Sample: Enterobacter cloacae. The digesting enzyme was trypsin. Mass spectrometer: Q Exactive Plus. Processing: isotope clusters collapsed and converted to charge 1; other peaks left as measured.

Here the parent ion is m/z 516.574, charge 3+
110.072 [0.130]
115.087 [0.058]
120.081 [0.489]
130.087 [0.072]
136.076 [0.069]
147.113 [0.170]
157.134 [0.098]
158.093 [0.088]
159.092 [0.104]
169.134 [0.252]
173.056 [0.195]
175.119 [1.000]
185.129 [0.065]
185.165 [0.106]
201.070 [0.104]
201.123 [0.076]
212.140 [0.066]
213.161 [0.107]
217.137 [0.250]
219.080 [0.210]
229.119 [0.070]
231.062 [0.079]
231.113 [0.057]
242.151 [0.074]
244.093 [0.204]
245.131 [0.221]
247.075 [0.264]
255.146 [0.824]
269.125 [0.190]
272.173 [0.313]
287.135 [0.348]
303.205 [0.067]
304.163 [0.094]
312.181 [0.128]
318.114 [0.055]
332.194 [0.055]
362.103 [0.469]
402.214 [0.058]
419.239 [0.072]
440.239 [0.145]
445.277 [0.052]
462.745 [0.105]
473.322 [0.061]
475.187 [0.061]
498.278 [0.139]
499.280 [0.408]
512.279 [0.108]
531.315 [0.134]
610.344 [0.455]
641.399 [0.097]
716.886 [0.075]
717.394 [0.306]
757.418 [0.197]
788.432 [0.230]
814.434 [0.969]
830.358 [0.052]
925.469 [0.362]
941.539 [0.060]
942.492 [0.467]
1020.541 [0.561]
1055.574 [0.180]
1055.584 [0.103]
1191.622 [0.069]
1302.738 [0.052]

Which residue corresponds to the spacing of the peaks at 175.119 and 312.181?
Gap: 137.062 | Match: histidine (H) | Residue mass: 137.059

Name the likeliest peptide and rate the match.
1. MDDMLQGFVAQHR: 99%

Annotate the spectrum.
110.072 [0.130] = imm(H)
115.087 [0.058] = ?
120.081 [0.489] = imm(F)
130.087 [0.072] = ?
136.076 [0.069] = ?
147.113 [0.170] = ?
157.134 [0.098] = ?
158.093 [0.088] = y1-NH3
159.092 [0.104] = ?
169.134 [0.252] = ?
173.056 [0.195] = ?
175.119 [1.000] = y1
185.129 [0.065] = ?
185.165 [0.106] = ?
201.070 [0.104] = ?
201.123 [0.076] = ?
212.140 [0.066] = ?
213.161 [0.107] = ?
217.137 [0.250] = int. ML-CO
219.080 [0.210] = a2
229.119 [0.070] = ?
231.062 [0.079] = int. DD
231.113 [0.057] = ?
242.151 [0.074] = int. LQ
244.093 [0.204] = ?
245.131 [0.221] = int. ML
247.075 [0.264] = b2
255.146 [0.824] = ?
269.125 [0.190] = ?
272.173 [0.313] = ?
287.135 [0.348] = ?
303.205 [0.067] = ?
304.163 [0.094] = ?
312.181 [0.128] = y2
318.114 [0.055] = ?
332.194 [0.055] = ?
362.103 [0.469] = b3
402.214 [0.058] = ?
419.239 [0.072] = ?
440.239 [0.145] = y3
445.277 [0.052] = ?
462.745 [0.105] = ?
473.322 [0.061] = ?
475.187 [0.061] = int. DDML
498.278 [0.139] = ?
499.280 [0.408] = ?
512.279 [0.108] = ?
531.315 [0.134] = ?
610.344 [0.455] = y5
641.399 [0.097] = ?
716.886 [0.075] = ?
717.394 [0.306] = ?
757.418 [0.197] = y6
788.432 [0.230] = ?
814.434 [0.969] = y7
830.358 [0.052] = ?
925.469 [0.362] = y8-NH3
941.539 [0.060] = ?
942.492 [0.467] = y8
1020.541 [0.561] = ?
1055.574 [0.180] = y9
1055.584 [0.103] = ?
1191.622 [0.069] = ?
1302.738 [0.052] = ?

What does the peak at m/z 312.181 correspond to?
The peak at m/z 312.181 belongs to y2, i.e. the last 2 residues (HR), charge 1+.

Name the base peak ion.
That's y1 at m/z 175.119, in other words the last residue (R), charge 1+.